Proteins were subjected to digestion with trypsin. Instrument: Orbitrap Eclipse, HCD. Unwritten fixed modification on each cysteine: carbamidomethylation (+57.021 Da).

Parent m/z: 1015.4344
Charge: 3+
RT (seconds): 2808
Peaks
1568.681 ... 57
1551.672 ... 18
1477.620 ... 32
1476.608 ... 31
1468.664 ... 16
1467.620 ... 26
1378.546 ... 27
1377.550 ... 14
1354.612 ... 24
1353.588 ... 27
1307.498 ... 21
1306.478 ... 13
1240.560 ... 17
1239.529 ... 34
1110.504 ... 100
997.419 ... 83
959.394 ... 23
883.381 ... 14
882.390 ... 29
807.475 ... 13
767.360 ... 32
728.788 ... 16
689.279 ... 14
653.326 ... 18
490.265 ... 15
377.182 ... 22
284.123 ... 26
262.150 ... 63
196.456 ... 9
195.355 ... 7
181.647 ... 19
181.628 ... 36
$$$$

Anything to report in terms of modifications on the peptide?
No modification to report.

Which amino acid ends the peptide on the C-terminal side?
R, that is, arginine.

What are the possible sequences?
GPESFEMNHYNAVTNNELDDNYLDSR (confidence 99%)

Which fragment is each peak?
y9+	1110.504
y8+	997.419
y2+	262.150
y13+	1568.681
y10+	1239.529
b13+ isotope	1477.620
y6+	767.360
b13+	1476.608
y7+	882.390
y11+	1353.588
y12+	1467.620
b3+	284.123
b17-NH3++	959.394
y3+	377.182
y13-NH3+	1551.672
y5+	653.326
y4+	490.265
b12++	689.279
b12+	1377.550